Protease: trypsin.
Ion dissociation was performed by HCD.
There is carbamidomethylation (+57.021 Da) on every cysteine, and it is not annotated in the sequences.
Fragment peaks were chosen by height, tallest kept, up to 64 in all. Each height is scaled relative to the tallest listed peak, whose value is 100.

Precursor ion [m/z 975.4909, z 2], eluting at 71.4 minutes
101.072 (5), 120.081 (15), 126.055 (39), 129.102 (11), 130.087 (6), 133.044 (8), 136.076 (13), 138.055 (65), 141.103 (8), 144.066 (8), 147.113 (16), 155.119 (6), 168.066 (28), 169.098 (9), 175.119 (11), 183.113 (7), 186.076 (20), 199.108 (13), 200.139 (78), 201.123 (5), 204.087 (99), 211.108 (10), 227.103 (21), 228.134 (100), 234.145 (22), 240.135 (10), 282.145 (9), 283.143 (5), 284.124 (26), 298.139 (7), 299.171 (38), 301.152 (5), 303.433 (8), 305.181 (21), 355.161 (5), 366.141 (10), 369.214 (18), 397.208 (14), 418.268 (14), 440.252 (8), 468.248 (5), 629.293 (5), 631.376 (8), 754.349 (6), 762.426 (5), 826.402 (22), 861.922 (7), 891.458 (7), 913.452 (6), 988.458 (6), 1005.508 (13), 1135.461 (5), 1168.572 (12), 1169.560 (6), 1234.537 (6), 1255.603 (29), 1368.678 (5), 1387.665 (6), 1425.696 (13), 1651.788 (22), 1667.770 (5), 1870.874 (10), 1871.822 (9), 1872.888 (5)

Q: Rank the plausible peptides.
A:
#1 NIAPEGISYNEMNVLASK | secure, 99%

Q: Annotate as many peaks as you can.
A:
- 147.113: y1 +K
- 234.145: y2 +S
- 305.181: y3 +A
- 418.268: y4 +L
- 631.376: y6 +NV
- 762.426: y7 +M
- 891.458: y8 +E
- 1005.508: y9 +N
- 1168.572: y10 +Y
- 1255.603: y11 +S
- 1368.678: y12 +I
- 1425.696: y13 +G
- 1651.788: y15 +PE
- 826.402: y15(2+)
- 861.922: y16(2+) +A
- 228.134: b2 +NI
- 299.171: b3 +A
- 129.102: y1-H2O
- 130.087: y1-NH3
- 211.108: b2-NH3
- 282.145: b3-NH3
- 200.139: a2
- 141.103: int(AP-CO)
- 169.098: int(AP)
- 183.113: int(IS-H2O)
- 199.108: int(PE-CO)
- 201.123: int(IS)
- 227.103: int(PE)
- 284.124: int(PEG)
- 298.139: int(APE)
- 355.161: int(APEG)
- 397.208: int(PEGI)
- 136.076: imm(Y)

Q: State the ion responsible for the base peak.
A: m/z 228.134 is assigned as b2, that is, the first 2 residues (NI), charge 1+.

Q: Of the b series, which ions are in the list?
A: b2 and b3.